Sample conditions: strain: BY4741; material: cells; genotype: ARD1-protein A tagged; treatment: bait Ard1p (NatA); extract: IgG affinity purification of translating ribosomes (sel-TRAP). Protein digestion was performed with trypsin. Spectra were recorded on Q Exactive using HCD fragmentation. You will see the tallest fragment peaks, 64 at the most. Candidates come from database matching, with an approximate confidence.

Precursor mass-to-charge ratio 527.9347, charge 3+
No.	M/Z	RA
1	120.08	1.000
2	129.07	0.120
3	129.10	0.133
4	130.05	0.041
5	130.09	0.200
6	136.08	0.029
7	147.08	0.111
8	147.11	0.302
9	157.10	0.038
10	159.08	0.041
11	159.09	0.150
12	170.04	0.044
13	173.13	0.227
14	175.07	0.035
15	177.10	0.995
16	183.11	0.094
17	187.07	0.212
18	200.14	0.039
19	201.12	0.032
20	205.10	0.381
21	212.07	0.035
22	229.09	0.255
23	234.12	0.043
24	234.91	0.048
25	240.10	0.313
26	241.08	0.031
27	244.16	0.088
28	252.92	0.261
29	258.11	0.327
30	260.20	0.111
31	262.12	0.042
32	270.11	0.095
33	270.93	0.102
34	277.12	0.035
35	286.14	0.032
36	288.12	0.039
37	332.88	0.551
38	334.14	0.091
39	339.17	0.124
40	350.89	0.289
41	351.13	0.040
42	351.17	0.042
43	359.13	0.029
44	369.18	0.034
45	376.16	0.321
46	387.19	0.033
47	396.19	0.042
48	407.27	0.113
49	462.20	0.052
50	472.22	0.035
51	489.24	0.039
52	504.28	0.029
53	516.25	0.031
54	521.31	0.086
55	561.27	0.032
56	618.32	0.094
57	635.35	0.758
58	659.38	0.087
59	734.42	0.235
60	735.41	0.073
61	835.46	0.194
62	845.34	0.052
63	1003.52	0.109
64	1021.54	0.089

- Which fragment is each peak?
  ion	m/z
y1+ +K	147.11
y2+ +I	260.20
y3+ +F	407.27
y4+ +N	521.31
y5+ +N	635.35
y6+ +V	734.42
y7+ +T	835.46
b2+ +GF	205.10
b3+ +E	334.14
b4+ +Q	462.20
b5+ +V	561.27
y1-H2O+	129.10
y1-NH3+	130.09
y4-NH3+	504.28
y5-NH3+	618.32
y9-H2O+	1003.52
a2+	177.10
internal VG	157.10
internal GE-CO	159.08
internal TV-CO	173.13
internal TV-H2O	183.11
internal GE	187.07
internal TV	201.12
internal NN	229.09
internal NF-CO	234.12
internal EQ-H2O	240.10
internal EQ	258.11
internal NF	262.12
internal GET-H2O	270.11
internal FE	277.12
internal VGE	286.14
internal GET	288.12
internal NNF	376.16
internal NNFI	489.24
immonium F	120.08

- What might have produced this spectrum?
  GFEQVGETVNNFIK
Match confidence: 0.99
Runners-up: none

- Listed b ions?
  b2, b3, b4 and b5.

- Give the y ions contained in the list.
  y1, y2, y3, y4, y5, y6 and y7.